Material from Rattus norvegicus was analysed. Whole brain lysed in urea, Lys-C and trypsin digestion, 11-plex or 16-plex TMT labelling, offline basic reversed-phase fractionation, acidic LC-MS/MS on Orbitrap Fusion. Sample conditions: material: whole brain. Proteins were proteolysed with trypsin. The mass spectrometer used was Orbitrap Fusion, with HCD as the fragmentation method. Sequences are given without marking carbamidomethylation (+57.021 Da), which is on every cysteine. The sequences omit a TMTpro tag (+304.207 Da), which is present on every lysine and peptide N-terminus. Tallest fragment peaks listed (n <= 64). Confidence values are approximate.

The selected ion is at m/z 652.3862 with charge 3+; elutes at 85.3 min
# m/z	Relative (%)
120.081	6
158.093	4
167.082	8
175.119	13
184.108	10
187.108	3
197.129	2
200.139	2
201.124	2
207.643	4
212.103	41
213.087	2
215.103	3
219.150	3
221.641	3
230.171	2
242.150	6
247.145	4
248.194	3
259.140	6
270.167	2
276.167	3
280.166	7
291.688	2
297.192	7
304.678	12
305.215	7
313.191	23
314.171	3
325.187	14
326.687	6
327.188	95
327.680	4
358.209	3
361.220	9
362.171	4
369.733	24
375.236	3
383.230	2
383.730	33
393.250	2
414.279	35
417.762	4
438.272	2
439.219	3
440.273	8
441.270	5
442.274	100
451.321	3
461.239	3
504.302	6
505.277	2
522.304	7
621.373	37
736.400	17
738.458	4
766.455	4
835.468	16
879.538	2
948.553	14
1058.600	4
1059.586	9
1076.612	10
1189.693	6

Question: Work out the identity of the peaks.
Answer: imm(F) = 120.081 | y1-NH3 = 158.093 | y1 = 175.119 | internal PN-CO = 184.108 | internal VD-CO = 187.108 | internal VT = 201.124 | internal PN = 212.103 | internal VD = 215.103 | internal VF-CO = 219.150 | b1++ = 221.641 | internal LQ = 242.150 | internal VF = 247.145 | y2-NH3 = 259.140 | b2++ = 270.167 | y2 = 276.167 | intact tag = 305.215 | internal VDV = 314.171 | internal PNI = 325.187 | b3++ = 327.188 | y3-NH3 = 358.209 | internal DVF = 362.171 | y3 = 375.236 | b4++ = 383.730 | a1 = 414.279 | internal PNIL = 438.272 | b5++ = 440.273 | b1 = 442.274 | internal VDVF = 461.239 | b6++ = 504.302 | y4-NH3 = 505.277 | y4 = 522.304 | y5 = 621.373 | y6 = 736.400 | a4 = 738.458 | b4 = 766.455 | y7 = 835.468 | b5 = 879.538 | y8 = 948.553 | y9-H2O = 1058.600 | y9-NH3 = 1059.586 | y9 = 1076.612 | y10 = 1189.693

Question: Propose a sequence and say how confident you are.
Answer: HPNILQLVDVFVTR - near certain, 99%

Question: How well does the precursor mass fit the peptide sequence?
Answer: Calculated m/z: 652.3848; error: +2.2 ppm.

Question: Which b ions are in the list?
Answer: b1, b2, b3, b4, b5 and b6.

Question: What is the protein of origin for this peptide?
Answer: CaM kinase-like vesicle-associated protein (Camkv, Q63092), residues 79 to 92 (not unique: other genes encoding it, 1).

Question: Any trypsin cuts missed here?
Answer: No site was missed.